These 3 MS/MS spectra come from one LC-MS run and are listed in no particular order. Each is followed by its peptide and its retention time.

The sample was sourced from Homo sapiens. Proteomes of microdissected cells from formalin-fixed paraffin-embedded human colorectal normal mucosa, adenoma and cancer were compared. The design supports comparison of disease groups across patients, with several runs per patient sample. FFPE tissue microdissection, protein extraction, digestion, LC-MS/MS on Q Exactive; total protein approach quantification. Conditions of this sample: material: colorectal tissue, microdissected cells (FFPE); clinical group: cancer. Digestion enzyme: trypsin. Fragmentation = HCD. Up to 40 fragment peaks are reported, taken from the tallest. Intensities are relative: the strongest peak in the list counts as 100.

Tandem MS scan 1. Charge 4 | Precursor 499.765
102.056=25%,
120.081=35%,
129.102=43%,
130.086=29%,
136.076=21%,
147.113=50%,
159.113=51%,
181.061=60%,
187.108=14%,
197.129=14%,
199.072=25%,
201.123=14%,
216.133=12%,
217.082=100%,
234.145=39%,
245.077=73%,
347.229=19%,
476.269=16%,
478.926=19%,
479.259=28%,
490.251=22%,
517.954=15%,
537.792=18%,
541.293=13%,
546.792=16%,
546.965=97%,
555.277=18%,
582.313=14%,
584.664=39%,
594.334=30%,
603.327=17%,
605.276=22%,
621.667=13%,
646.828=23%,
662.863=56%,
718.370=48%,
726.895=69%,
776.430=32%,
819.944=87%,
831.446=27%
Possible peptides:
1) DEISVQHIREELAELSK (confidence 0.99)
Annotated peaks: 102.056 (E immonium), 129.102 (y1-H2O), 130.086 (y1-NH3), 147.113 (y1), 159.113 (int(SV-CO)), 187.108 (int(SV)), 201.123 (int(IS)), 216.133 (y2-H2O), 217.082 (a2), 234.145 (y2), 245.077 (b2), 347.229 (y3), 476.269 (y4), 517.954 (y13+++), 537.792 (y9++), 546.965 (y14+++), 584.664 (y15+++), 594.334 (y10++), 662.863 (y11++), 726.895 (y12++), 776.430 (y13++), 819.944 (y14++)
Probably mixed in: TENPLILIDEVDK, charge 3, m/z 500.27; its peaks: 490.251 (y4), 555.277 (b5), 605.276 (y5), 831.446 (y7)
Retention time: 184.9 min

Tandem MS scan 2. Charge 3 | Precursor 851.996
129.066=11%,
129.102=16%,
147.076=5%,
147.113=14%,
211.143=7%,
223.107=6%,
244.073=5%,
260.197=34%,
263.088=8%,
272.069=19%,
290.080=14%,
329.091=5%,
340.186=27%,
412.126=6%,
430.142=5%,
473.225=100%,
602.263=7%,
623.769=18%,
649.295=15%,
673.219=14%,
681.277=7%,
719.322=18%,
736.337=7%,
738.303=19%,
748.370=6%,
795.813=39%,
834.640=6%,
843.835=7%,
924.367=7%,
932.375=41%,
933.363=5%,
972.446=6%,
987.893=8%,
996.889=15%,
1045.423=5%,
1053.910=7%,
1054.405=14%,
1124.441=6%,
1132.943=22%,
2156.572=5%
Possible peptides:
1) EC(+57.02)GTNEC(+57.02)LDNN(+0.98)GGC(+57.02)SHVC(+57.02)NDLK (confidence 0.95)
Annotated peaks: 129.102 (y1-H2O), 147.113 (y1), 260.197 (y2), 272.069 (b2-H2O), 290.080 (b2), 329.091 (b3-H2O), 430.142 (b4-H2O), 623.769 (y11++), 649.295 (y5), 673.219 (b6-H2O), 681.277 (y12++), 738.303 (y13++), 748.370 (y6), 795.813 (y14++), 843.835 (y15-NH3++), 932.375 (y16++), 972.446 (y8), 987.893 (y17-H2O++), 996.889 (y17++), 1045.423 (y18-NH3++), 1053.910 (y18++), 1054.405 (y18++ isotope), 1124.441 (y20-NH3++), 1132.943 (y20++)
Retention time: 75.8 min

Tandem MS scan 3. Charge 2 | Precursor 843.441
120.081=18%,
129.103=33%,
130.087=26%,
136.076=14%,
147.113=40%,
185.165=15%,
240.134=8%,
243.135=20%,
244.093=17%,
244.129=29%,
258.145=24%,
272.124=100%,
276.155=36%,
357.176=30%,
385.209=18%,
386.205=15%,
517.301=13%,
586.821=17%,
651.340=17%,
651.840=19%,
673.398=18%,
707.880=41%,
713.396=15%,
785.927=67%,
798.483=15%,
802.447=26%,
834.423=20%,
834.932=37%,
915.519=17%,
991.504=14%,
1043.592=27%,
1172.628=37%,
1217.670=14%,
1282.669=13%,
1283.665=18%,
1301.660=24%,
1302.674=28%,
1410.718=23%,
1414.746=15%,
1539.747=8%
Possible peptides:
1) DGVLEEQIERLQEK (confidence 0.99)
Annotated peaks: 129.103 (y1-H2O), 130.087 (y1-NH3), 147.113 (y1), 243.135 (int(LE)), 244.129 (a3), 258.145 (y2-H2O), 272.124 (b3), 276.155 (y2), 385.209 (b4), 386.205 (y3-H2O), 517.301 (y4), 586.821 (y9++), 651.340 (y10++), 651.840 (y10++ isotope), 673.398 (y5), 707.880 (y11++), 785.927 (y13++), 802.447 (y6), 834.423 (prec-H2O++), 834.932 (prec-NH3++), 915.519 (y7), 1043.592 (y8), 1172.628 (y9), 1282.669 (b11), 1283.665 (y10-H2O), 1301.660 (y10), 1302.674 (y10 isotope), 1410.718 (b12), 1414.746 (y11), 1539.747 (b13)
Retention time: 147.2 min